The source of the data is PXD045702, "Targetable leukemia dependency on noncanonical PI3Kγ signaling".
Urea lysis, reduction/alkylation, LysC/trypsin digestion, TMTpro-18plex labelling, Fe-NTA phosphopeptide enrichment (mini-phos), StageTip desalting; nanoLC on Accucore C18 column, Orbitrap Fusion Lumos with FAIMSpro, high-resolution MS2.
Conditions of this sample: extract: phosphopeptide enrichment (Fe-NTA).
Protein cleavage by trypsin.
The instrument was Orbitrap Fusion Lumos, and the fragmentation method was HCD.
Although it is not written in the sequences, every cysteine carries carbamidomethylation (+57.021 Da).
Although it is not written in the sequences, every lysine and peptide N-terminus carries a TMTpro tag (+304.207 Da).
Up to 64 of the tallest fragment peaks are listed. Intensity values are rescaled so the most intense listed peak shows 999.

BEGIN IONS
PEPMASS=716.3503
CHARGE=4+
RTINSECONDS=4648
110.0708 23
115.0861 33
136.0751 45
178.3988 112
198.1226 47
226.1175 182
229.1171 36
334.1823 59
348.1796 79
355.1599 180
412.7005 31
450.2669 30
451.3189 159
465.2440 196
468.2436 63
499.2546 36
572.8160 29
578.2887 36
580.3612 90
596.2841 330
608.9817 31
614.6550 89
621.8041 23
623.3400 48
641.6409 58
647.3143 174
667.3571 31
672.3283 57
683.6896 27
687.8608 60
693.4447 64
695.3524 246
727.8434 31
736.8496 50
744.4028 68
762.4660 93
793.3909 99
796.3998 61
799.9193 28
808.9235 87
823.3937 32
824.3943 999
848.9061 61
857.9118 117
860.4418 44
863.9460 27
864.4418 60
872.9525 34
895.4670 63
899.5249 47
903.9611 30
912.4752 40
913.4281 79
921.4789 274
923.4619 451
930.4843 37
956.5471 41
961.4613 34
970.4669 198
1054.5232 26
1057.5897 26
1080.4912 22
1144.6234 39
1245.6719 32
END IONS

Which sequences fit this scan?
  CMVEVPQELETSTGHS[Phospho]LEK	confident, 99%

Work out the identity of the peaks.
y1 451.3189, y2 580.3612, y3 693.4447, y4 860.4418, y5^2 499.2546, y6 1054.5232, y7^2 578.2887, y8^2 621.8041, y9^2 672.3283, y10^2 736.8496, y11^2 793.3909, y12^2 857.9118, y14^2 970.4669, y14^3 647.3143, b1 465.2440, b2 596.2841, b3 695.3524, b4 824.3943, b5 923.4619, y4-H3PO4 762.4660, y5-H3PO4 899.5249, y5-H3PO4^2 450.2669, y6-H3PO4 956.5471, y7-H3PO4 1057.5897, y8-H3PO4 1144.6234, y8-H3PO4^2 572.8160, y9-H3PO4 1245.6719, y9-H3PO4^2 623.3400, y10-H3PO4^2 687.8608, y10-H2O^2 727.8434, y11-H3PO4^2 744.4028, y12-H3PO4^2 808.9235, y12-H2O^2 848.9061, y13-H3PO4^2 872.9525, y13-NH3^2 913.4281, y14-H3PO4^2 921.4789, y14-H2O^2 961.4613, a3 667.3571, a4 796.3998, a5 895.4670, internal PQ-CO 198.1226, internal PQ 226.1175, internal VE 229.1171, internal PQE 355.1599, internal PQEL 468.2436, H immonium 110.0708

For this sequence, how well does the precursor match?
Since the calculated m/z is 716.3532, the error works out to -4.1 ppm.

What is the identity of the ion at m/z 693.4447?
At m/z 693.4447: y3, corresponding to the last 3 residues (LEK), charge 1+.

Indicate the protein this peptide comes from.
Leucine-rich repeat flightless-interacting protein 1 (LRRFIP1, Q32MZ4), residues 456 to 474.